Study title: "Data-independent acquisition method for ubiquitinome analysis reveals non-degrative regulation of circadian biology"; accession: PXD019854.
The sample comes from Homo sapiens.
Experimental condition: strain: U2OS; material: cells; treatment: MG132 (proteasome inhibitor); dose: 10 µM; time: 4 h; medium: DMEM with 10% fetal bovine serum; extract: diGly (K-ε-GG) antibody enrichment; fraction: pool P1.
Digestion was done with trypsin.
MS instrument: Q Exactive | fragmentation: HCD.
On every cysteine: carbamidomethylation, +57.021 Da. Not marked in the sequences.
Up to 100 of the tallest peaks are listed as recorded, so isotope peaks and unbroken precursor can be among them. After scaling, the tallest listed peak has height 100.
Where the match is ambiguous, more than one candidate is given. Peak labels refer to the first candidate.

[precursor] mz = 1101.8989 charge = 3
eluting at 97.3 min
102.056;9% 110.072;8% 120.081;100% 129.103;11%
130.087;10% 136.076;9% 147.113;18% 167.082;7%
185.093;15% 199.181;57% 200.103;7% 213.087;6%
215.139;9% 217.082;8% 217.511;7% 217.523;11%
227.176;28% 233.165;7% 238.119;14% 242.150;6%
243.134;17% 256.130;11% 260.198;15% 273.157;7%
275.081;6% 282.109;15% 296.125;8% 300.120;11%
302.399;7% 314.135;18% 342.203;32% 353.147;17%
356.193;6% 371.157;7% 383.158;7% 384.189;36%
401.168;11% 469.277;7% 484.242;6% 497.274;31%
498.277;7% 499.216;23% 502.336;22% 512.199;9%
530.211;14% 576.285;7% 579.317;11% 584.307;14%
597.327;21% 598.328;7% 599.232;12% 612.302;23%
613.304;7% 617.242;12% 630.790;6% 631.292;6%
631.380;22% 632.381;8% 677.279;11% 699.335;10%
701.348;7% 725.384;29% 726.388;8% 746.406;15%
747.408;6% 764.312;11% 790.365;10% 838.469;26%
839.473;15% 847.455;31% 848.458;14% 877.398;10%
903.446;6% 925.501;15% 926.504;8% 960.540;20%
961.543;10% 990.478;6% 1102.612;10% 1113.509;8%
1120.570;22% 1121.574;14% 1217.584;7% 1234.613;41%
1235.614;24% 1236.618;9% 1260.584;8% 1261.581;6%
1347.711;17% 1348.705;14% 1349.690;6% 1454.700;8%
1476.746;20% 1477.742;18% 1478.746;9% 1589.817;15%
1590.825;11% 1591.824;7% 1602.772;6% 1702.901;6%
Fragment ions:
imm(E): 102.056
imm(F): 120.081
y1-H2O: 129.103
y1-NH3: 130.087
y1: 147.113
int. PS-H2O: 167.082
int. PS: 185.093
a2: 199.181
int. AQ: 200.103
int. DP: 213.087
int. LT: 215.139
int. TD: 217.082
b2: 227.176
int. PSA-H2O: 238.119
int. QI: 242.150
int. IE: 243.134
int. PSA: 256.130
y2: 260.198
int. NC: 275.081
int. DPS-H2O: 282.109
int. PTD-H2O: 296.125
int. DPS: 300.120
int. PTD: 314.135
b3: 342.203
int. DPSA: 371.157
int. PSAQ: 384.189
int. SPTD: 401.168
int. PSAQI: 497.274
int. PSAQI isotope: 498.277
y3: 502.336
int. PTDSE: 530.211
b6-H2O: 579.317
int. PSAQIS: 584.307
b6: 597.327
b6 isotope: 598.328
y4: 631.380
y4 isotope: 632.381
int. PTDSEF: 677.279
b7: 725.384
b7 isotope: 726.388
y5: 746.406
y5 isotope: 747.408
b8: 838.469
b8 isotope: 839.473
y6: 847.455
y6 isotope: 848.458
b9: 925.501
b9 isotope: 926.504
y7: 960.540
y7 isotope: 961.543
y8: 1120.570
y8 isotope: 1121.574
y9-NH3: 1217.584
y9: 1234.613
y9 isotope: 1235.614
y9 2nd isotope: 1236.618
b14: 1454.700
y11: 1476.746
y11 isotope: 1477.742
y11 2nd isotope: 1478.746
y12: 1589.817
y12 isotope: 1590.825
y12 2nd isotope: 1591.824
y13: 1702.901
ID: IIDPSAQISPTDSEFIIELNCLTDEK[+114.0429]LK 99%
Mods: a diglycine remnant of ubiquitin on K26
Formula: C144H235N35O51S
Monoisotopic mass: 3302.6592 Da
Error: +4.7 ppm
Intensity explained: 76%
Backbone bonds with an ion: 19 of 27
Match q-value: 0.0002
From protein: Protein FAM199X (FAM199X, Q6PEV8)
Position in protein: 215-242
Residues the ladder does not order: P4-A6, P10-E14, E18-L19